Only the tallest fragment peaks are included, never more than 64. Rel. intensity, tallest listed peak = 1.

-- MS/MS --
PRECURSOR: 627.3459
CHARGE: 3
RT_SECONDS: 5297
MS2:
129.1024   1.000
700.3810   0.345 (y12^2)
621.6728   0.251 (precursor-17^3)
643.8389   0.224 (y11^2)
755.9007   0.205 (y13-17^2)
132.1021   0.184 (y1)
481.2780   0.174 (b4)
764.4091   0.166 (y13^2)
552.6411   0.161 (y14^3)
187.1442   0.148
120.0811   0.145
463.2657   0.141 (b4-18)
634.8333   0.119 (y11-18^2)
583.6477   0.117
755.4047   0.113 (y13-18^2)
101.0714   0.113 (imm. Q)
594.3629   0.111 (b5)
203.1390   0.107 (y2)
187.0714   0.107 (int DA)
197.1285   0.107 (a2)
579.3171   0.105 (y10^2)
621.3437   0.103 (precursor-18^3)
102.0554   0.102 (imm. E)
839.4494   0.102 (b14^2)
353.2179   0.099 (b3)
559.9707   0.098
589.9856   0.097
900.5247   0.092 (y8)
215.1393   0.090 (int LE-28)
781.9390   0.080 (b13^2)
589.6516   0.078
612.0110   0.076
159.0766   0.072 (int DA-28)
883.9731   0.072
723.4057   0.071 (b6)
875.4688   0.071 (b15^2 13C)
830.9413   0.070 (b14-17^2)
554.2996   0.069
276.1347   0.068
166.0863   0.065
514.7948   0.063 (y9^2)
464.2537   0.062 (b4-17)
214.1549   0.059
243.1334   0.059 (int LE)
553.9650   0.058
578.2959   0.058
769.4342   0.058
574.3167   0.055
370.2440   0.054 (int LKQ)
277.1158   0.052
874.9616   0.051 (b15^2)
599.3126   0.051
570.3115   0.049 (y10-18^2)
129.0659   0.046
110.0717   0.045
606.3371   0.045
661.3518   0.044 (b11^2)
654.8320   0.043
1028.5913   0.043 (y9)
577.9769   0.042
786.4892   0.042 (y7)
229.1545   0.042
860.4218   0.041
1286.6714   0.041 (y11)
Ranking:
1. (pyro)-QLKQLEEQNARLKDAL, 99%
Monoisotopic mass: 1879.0163 Da
Bonds covered: 12 of 15
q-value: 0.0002
Source protein: Dynactin subunit 1 (DCTN1, Q14203)
Location: 359-374
Taxon: Homo sapiens

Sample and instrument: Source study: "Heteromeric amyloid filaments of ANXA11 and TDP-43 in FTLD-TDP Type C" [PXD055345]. The material is from Homo sapiens. Experimental condition: material: prefrontal cortex, sarkosyl-insoluble filament extract; clinical group: FTLD-TDP type C; extract: sarkosyl-insoluble, chymotrypsin digest; fraction: 3. Enzyme: chymotrypsin. The measurements used Q Exactive Plus as the mass spectrometer and HCD for fragmentation.